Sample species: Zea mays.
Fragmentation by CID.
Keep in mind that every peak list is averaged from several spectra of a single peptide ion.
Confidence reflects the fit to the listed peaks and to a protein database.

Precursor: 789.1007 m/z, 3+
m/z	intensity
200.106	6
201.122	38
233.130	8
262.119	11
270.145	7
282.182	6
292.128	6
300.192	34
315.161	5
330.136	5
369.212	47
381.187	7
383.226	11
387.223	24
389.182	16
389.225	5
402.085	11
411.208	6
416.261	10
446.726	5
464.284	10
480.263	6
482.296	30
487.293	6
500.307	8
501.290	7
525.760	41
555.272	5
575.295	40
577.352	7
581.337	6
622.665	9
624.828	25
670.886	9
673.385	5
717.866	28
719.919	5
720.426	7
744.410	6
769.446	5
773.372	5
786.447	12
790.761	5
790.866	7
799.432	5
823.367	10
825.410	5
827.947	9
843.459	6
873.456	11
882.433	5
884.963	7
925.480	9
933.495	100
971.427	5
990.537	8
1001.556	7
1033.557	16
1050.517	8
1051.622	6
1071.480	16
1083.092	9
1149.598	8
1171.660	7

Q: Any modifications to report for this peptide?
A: No reportable modification.

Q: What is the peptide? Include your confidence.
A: TVVSIPNGPSELAVKEAAWGLAR, confident

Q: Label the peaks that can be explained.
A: 201.122 is b2, 282.182 is b3-H2O, 300.192 is b3, 369.212 is b4-H2O, 387.223 is b4, 416.261 is y4, 482.296 is b5-H2O, 500.307 is b5, 501.290 is y9^2, 673.385 is y6, 744.410 is y7, 799.432 is y15^2, 827.947 is y16^2, 873.456 is y8, 884.963 is y17^2, 933.495 is y18^2, 1001.556 is y9, 1033.557 is y20^2, 1083.092 is y21^2, 1171.660 is y11

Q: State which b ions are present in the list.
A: b2, b3, b4 and b5.

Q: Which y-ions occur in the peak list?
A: y4, y6, y7, y8, y9, y11, y15, y16, y17, y18, y20 and y21.